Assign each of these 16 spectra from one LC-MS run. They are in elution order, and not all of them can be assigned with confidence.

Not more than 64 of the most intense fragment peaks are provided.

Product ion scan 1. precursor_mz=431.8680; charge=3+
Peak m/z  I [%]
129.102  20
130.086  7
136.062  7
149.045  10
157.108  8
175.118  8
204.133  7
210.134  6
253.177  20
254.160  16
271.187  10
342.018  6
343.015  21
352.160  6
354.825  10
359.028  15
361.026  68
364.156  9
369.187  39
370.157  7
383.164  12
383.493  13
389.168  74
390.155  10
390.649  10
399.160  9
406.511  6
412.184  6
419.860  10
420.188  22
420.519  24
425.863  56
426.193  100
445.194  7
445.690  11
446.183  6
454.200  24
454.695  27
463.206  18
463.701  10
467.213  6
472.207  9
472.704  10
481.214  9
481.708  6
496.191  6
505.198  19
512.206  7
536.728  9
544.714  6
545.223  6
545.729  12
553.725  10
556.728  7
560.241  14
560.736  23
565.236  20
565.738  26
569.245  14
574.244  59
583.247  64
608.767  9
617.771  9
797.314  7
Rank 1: RPDQQLQGEGK plus a calcium ion in place of two protons (+37.947 Da), site not determined
Match confidence: 75%
Not ruled out: something unlisted - 25%
Interpreted peaks:
129.102  y1-H2O
130.086  y1-NH3
204.133  y2
254.160  b2
352.160  b3-NH3
369.187  b3
425.863  p-H2O 3+
426.193  p-NH3 3+
454.200  y8-H2O 2+
454.695  y8-NH3 2+
463.206  y8 2+
512.206  y9-NH3 2+
536.728  b9-H2O 2+
545.729  b9 2+
560.241  y10-H2O 2+
560.736  y10-NH3 2+
565.236  b10-H2O 2+
565.738  b10-NH3 2+
569.245  y10 2+
574.244  b10 2+

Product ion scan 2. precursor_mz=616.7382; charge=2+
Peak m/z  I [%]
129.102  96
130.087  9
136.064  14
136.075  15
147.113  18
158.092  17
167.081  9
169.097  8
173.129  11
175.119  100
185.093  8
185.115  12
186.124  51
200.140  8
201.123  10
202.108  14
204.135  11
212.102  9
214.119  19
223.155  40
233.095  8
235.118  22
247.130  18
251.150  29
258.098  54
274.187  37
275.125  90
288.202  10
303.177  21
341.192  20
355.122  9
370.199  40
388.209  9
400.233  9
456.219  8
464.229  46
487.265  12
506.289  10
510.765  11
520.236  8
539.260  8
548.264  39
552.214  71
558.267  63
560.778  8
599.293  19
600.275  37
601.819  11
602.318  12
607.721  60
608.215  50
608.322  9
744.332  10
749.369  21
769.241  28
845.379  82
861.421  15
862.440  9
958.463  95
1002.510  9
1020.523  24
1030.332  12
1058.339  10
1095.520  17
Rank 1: unassigned

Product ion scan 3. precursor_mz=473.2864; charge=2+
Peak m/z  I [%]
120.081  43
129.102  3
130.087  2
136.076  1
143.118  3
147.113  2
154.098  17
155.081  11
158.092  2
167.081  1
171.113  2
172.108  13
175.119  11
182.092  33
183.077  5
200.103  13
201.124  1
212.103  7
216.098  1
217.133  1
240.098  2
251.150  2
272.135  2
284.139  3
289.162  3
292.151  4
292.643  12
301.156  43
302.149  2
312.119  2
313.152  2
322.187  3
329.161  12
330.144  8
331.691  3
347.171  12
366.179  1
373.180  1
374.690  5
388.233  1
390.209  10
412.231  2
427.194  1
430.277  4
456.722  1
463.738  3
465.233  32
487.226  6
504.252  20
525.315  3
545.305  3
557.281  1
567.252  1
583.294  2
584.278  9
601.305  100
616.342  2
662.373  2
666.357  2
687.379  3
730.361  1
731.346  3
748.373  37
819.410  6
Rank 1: GILHIGHAK
Match confidence: 80%
Not ruled out: something unlisted - 20%
Interpreted peaks:
129.102  y1-H2O
130.087  y1-NH3
143.118  a2
147.113  y1
171.113  b2
201.124  y2-NH3
331.691  y6 2+
388.233  y7 2+
412.231  y4
525.315  y5
662.373  y6

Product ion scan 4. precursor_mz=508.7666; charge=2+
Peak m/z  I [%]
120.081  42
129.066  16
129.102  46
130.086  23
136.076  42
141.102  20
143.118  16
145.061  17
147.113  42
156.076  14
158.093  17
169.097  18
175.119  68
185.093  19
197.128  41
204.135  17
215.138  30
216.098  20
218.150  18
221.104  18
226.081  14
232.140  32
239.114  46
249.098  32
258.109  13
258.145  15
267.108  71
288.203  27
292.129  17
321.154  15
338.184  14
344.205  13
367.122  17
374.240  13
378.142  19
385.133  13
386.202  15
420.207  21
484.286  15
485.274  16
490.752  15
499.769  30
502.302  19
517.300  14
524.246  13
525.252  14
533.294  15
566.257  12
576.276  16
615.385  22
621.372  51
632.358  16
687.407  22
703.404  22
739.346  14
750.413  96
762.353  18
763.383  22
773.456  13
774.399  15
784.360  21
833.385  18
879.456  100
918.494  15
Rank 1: HEEGIIYR
Match confidence: 90%
Not ruled out: -
Explained intensity: 36%; Species: Homo sapiens
Interpreted peaks:
136.076  imm. Y
158.093  y1-NH3
175.119  y1
239.114  a2
249.098  b2-H2O
267.108  b2
321.154  y2-NH3
338.184  y2
378.142  b3-H2O
566.257  b5
621.372  y5
750.413  y6
879.456  y7

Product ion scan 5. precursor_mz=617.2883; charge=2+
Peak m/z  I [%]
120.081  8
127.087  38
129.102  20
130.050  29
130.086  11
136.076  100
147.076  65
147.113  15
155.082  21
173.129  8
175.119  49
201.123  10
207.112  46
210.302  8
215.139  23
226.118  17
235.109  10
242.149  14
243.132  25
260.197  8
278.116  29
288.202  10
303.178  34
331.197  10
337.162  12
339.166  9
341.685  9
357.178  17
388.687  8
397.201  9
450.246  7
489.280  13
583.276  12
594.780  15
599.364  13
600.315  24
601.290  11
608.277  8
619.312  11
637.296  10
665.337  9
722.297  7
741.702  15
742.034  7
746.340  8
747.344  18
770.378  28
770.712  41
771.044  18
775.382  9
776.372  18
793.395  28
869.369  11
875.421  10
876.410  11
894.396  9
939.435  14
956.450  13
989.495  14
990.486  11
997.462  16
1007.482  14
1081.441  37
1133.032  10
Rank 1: QAHLTNQYMQ
Match confidence: 99%
Not ruled out: -
Explained intensity: 31%; Species: Homo sapiens
Interpreted peaks:
130.050  y1-NH3
136.076  imm. Y
147.076  y1
278.116  y2
337.162  b3
388.687  b7-NH3 2+
397.201  b7 2+
450.246  b4
608.277  p-H2O 2+
665.337  b6
775.382  b7-H2O
776.372  b7-NH3
793.395  b7
939.435  b8-NH3
956.450  b8

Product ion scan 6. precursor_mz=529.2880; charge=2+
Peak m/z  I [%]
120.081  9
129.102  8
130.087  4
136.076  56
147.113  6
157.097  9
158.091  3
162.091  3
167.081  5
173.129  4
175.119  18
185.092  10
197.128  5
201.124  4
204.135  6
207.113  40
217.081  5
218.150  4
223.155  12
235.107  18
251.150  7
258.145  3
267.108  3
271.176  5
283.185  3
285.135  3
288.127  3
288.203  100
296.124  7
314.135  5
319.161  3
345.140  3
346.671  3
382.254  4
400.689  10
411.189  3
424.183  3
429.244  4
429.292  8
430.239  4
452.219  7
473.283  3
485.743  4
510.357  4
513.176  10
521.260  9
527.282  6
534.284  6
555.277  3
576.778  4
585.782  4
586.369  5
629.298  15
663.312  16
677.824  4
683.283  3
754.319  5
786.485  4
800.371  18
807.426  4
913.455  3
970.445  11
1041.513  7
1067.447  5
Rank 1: HILFVEDGK
Match confidence: 40%
Not ruled out: something unlisted - 60%
Interpreted peaks:
120.081  imm. F
129.102  y1-H2O
130.087  y1-NH3
147.113  y1
204.135  y2
223.155  a2
251.150  b2
319.161  y3
807.426  y7

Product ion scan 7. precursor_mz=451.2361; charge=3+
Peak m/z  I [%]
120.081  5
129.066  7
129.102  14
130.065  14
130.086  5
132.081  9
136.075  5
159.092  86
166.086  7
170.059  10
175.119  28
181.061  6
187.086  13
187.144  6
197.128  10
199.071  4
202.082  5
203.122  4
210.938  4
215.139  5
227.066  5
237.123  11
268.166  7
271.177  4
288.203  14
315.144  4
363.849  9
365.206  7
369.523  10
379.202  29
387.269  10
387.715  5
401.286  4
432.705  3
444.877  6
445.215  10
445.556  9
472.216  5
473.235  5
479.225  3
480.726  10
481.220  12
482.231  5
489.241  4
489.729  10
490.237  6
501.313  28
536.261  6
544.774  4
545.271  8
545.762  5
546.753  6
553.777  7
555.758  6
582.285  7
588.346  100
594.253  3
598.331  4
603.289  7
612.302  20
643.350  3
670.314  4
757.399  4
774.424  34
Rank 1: KLEVNEAELLR with a calcium ion in place of two protons (+37.947 Da); the site is not settled
Match confidence: 40%
Not ruled out: something unlisted - 60%
Interpreted peaks:
175.119  y1
271.177  y2-NH3
288.203  y2
401.286  y3
445.556  p-NH3 3+
490.237  b4-H2O
546.753  y9-H2O 2+
555.758  y9 2+
603.289  y10-H2O 2+
612.302  y10 2+

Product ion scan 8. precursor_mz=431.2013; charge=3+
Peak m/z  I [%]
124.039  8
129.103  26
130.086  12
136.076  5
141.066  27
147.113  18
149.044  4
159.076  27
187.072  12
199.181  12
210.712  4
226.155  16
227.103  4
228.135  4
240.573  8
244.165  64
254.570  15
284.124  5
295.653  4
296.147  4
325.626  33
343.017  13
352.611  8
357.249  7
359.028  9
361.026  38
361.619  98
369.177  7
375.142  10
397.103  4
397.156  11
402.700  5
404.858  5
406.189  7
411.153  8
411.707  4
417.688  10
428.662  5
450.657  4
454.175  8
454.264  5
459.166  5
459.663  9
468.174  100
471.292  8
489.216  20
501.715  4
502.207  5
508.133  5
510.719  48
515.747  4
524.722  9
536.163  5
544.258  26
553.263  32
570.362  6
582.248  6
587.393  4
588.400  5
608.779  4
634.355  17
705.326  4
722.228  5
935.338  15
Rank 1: GEGPEVDVNLPK and a calcium ion in place of two protons (+37.947 Da), position not fixed by the fragments
Match confidence: 90%
Not ruled out: -
Species: Homo sapiens
Interpreted peaks:
129.103  y1-H2O
130.086  y1-NH3
147.113  y1
159.076  a2
187.072  b2
226.155  y2-H2O
244.165  y2
284.124  int(EGP)
357.249  y3
369.177  y10 3+
454.264  y4-NH3
471.292  y4
508.133  b5
515.747  y9-H2O 2+
544.258  y10-H2O 2+
553.263  y10 2+
570.362  y5
608.779  y11-H2O 2+
722.228  b7
935.338  b9

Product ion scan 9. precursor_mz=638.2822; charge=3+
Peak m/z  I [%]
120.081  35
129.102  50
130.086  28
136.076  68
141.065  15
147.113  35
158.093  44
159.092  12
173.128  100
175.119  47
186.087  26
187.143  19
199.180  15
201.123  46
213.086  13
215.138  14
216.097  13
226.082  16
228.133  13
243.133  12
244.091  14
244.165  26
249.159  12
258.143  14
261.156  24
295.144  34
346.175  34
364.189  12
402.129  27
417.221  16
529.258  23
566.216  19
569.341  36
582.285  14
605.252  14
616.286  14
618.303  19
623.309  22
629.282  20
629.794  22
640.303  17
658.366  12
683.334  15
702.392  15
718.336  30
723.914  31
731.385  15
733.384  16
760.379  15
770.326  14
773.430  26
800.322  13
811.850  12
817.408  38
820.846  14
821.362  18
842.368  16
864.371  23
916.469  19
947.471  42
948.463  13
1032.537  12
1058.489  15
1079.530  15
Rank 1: NASTFEDVTQVSSAYQK and a calcium ion in place of two protons (+37.947 Da), position not fixed by the fragments
Match confidence: 40%
Not ruled out: something unlisted - 60%
Interpreted peaks:
120.081  imm. F
129.102  y1-H2O
130.086  y1-NH3
136.076  imm. Y
147.113  y1
158.093  a2
186.087  b2
258.143  y2-NH3
683.334  y6
770.326  y13 2+
811.850  y14-H2O 2+
820.846  y14 2+
864.371  y15 2+

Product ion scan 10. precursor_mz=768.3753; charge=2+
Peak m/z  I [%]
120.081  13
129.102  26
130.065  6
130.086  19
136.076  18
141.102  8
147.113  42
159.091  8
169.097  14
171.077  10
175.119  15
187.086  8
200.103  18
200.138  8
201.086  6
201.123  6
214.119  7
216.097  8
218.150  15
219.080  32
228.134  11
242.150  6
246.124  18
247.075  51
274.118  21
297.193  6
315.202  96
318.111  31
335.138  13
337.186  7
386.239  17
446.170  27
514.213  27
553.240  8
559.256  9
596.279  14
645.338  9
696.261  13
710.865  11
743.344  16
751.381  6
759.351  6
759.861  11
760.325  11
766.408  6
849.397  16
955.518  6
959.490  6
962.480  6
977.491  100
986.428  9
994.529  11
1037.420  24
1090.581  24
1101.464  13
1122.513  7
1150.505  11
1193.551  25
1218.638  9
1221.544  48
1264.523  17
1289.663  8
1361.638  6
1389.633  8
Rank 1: DMAQLPETEIAPAK + a sodium ion in place of a proton (+21.982 Da) (site open)
Match confidence: 90%
Not ruled out: -
Species: Homo sapiens
Interpreted peaks:
129.102  y1-H2O
130.086  y1-NH3
141.102  int(AP-CO)
147.113  y1
169.097  int(AP)
200.103  int(AQ)
200.138  y2-H2O
201.123  y2-NH3
218.150  y2
219.080  a2
242.150  int(QL)
247.075  b2
297.193  y3-H2O
315.202  y3
318.111  b3
386.239  y4
446.170  b4
559.256  b5
645.338  y12 2+
710.865  y13 2+
759.861  p-NH3 2+
977.491  y9
1037.420  b9
1090.581  y10
1122.513  a10
1150.505  b10
1193.551  a11
1218.638  y11
1221.544  b11
1289.663  y12
1361.638  a13
1389.633  b13

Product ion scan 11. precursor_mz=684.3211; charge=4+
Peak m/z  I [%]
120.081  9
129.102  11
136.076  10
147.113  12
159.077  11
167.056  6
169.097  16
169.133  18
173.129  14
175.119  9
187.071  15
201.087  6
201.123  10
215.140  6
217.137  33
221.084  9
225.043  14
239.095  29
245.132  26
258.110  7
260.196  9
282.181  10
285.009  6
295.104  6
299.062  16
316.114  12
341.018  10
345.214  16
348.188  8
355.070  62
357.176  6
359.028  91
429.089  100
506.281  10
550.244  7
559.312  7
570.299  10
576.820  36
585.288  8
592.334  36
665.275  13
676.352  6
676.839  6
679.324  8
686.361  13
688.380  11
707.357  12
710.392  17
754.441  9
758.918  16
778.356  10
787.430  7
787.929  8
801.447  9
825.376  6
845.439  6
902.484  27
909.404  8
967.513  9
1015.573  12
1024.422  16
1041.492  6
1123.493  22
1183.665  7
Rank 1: GEEQSAEDAEDGPPELLFIHGGHTAK
Match confidence: 90%
Not ruled out: -
Explained intensity: 17%; Species: Homo sapiens
Interpreted peaks:
120.081  imm. F
129.102  y1-H2O
147.113  y1
159.077  a2
187.071  b2
201.123  y2-NH3
316.114  b3
506.281  y14 3+
570.299  y6
707.357  y7
710.392  y13 2+
758.918  y14 2+
787.430  y15 2+
787.929  y15 2+ isotope
967.513  y9

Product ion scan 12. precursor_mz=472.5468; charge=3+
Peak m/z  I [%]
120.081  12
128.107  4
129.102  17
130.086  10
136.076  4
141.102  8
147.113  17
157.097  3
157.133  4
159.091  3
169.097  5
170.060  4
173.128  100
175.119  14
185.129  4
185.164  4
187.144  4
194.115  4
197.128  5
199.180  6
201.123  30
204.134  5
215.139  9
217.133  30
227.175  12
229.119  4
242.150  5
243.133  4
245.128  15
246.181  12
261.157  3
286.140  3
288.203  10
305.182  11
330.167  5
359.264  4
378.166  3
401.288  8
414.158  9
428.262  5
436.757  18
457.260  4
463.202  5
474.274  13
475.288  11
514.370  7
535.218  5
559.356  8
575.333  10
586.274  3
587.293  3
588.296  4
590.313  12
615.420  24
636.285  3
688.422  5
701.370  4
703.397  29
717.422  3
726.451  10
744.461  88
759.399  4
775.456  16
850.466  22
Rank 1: GSTLDLSDLEAEK and a calcium ion in place of two protons (+37.947 Da), position not fixed by the fragments
Match confidence: 40%
Not ruled out: something unlisted - 60%
Interpreted peaks:
129.102  y1-H2O
130.086  y1-NH3
147.113  y1
330.167  y3-NH3
463.202  y8-NH3 2+
587.293  b6
636.285  y11 2+

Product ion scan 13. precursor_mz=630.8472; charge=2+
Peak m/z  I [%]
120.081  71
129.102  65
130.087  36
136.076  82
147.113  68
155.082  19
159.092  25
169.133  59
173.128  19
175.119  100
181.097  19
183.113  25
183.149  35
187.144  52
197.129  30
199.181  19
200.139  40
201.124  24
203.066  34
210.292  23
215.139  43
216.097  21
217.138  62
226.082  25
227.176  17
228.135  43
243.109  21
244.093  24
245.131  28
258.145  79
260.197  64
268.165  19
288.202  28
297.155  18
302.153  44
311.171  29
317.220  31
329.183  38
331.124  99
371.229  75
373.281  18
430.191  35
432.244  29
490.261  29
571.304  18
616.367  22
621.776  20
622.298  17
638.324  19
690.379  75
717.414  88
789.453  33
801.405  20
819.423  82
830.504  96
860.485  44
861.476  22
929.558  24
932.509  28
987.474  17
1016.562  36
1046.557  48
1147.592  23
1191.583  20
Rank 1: LTNLESLSLDR
Match confidence: 99%
Not ruled out: -
Explained intensity: 24%; Species: Homo sapiens
Interpreted peaks:
175.119  y1
187.144  a2
197.129  b2-H2O
215.139  b2
311.171  b3-H2O
329.183  b3
490.261  y4
571.304  b5
690.379  y6
801.405  y7-H2O
819.423  y7
932.509  y8
1046.557  y9
1147.592  y10

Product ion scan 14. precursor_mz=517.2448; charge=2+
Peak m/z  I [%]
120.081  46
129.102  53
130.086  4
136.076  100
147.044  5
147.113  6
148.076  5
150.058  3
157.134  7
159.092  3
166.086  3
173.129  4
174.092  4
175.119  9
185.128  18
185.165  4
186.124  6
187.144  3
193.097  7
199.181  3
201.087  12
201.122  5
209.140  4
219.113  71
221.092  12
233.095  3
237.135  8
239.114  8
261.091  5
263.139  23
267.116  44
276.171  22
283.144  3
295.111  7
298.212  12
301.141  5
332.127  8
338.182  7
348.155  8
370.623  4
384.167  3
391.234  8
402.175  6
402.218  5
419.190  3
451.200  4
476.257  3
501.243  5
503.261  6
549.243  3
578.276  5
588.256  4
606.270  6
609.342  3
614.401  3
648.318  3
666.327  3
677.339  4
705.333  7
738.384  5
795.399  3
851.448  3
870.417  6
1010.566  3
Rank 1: YGFYTHVF
Match confidence: 90%
Not ruled out: -
Explained intensity: 33%
Interpreted peaks:
120.081  imm. F
136.076  imm. Y
148.076  y1-H2O
166.086  y1
193.097  a2
221.092  b2
338.182  int(THV)
384.167  int(YTH-H2O)
402.175  int(YTH)
402.218  y3
501.243  int(YTHV)
503.261  y4
549.243  int(FYTH)
648.318  y5-H2O
666.327  y5
870.417  y7

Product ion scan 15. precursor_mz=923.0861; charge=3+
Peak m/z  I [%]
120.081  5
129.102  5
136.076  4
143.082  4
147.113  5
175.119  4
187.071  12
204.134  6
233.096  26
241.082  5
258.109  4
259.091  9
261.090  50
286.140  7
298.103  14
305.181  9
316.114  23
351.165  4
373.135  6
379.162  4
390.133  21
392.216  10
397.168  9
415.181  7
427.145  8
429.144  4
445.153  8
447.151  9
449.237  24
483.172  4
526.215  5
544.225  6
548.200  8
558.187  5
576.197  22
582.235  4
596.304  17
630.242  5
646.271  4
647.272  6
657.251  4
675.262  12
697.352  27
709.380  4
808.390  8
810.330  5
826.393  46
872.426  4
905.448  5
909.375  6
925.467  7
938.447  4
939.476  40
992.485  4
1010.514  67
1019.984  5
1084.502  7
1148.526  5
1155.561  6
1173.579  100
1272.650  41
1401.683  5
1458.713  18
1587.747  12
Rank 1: AADDVEEYMIERPEPEFQDLNEK
Match confidence: 55%
Not ruled out: something unlisted - 45%
Interpreted peaks:
120.081  imm. F
129.102  y1-H2O
136.076  imm. Y
143.082  b2
147.113  y1
258.109  b3
373.135  b4
872.426  y14 2+
1148.526  y18 2+

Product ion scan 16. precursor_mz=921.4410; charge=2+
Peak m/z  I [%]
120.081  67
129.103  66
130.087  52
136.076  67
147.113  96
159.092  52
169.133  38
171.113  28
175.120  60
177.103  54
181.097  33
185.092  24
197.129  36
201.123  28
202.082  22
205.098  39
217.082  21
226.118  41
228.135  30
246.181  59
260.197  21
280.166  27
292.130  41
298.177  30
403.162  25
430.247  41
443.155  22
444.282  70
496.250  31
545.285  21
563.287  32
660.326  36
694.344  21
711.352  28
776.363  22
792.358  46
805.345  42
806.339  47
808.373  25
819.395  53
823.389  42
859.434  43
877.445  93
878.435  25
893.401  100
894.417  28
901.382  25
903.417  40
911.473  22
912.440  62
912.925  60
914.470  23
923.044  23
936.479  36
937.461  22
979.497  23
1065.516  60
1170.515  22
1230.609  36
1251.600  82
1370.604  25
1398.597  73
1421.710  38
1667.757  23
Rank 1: GFSEGLWEIENNPTVK with a sodium ion in place of a proton (+21.982 Da) (unlocalised)
Match confidence: 90%
Not ruled out: -
Species: Homo sapiens
Interpreted peaks:
120.081  imm. F
129.103  y1-H2O
130.087  y1-NH3
147.113  y1
159.092  imm. W
171.113  int(GL)
177.103  a2
201.123  int(TV)
205.098  b2
217.082  int(SE)
246.181  y2
280.166  int(PTV-H2O)
292.130  b3
298.177  int(PTV)
403.162  b4-H2O
444.282  y4
711.352  y12 2+
819.395  y14 2+
823.389  y7
912.440  p-H2O 2+
912.925  p-NH3 2+
936.479  y8
1065.516  y9
1170.515  b10
1251.600  y10
1370.604  a12
1398.597  b12
1421.710  y12

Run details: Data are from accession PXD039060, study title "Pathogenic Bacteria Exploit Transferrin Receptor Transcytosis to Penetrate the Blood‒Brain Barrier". The sample comes from Homo sapiens. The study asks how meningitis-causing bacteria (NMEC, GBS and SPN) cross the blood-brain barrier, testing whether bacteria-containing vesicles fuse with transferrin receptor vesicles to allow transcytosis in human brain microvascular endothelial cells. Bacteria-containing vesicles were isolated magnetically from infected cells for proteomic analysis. Sample details: strain: HBMEC (human brain microvascular endothelial cells). enzyme=trypsin. Instrument and fragmentation method: Q Exactive HF, HCD.